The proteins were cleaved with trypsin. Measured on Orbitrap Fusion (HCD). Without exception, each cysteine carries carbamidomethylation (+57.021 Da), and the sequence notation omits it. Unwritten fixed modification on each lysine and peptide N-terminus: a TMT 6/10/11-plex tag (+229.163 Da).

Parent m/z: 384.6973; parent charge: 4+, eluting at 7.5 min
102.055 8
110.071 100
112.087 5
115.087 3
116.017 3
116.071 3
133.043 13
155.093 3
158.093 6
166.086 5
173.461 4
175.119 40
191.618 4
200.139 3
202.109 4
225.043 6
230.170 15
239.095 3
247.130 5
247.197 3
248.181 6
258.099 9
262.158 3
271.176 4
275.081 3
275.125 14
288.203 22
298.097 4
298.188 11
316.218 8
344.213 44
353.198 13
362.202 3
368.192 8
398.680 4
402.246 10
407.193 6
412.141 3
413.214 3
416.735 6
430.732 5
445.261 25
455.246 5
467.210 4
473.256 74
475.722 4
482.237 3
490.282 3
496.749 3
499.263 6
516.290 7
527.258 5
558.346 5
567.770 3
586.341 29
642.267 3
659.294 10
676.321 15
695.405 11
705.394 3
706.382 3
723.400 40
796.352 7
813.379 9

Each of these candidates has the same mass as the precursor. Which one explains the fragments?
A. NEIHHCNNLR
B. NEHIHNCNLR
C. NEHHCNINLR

NEIHHCNNLR, candidate A.

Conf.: secure
Peak identities:
175.119,y1
288.203,y2
402.246,y3
516.290,y4
676.321,y5
813.379,y6
407.193,y6^2
475.722,y7^2
344.213,b1
473.256,b2
586.341,b3
723.400,b4
362.202,b4^2
430.732,b5^2
567.770,b7^2
158.093,y1-17
271.176,y2-17
499.263,y4-17
659.294,y5-17
796.352,y6-17
398.680,y6-17^2
467.210,y7-17^2
455.246,b2-18
705.394,b4-18
353.198,b4-18^2
316.218,a1
445.261,a2
558.346,a3
695.405,a4
247.130,int(HH-28)
275.081,int(CN)
275.125,int(HH)
298.097,int(HC)
412.141,int(HCN)
102.055,immonium E
110.071,immonium H
112.087,immonium R-17
133.043,immonium C(cam)
230.170,tag ion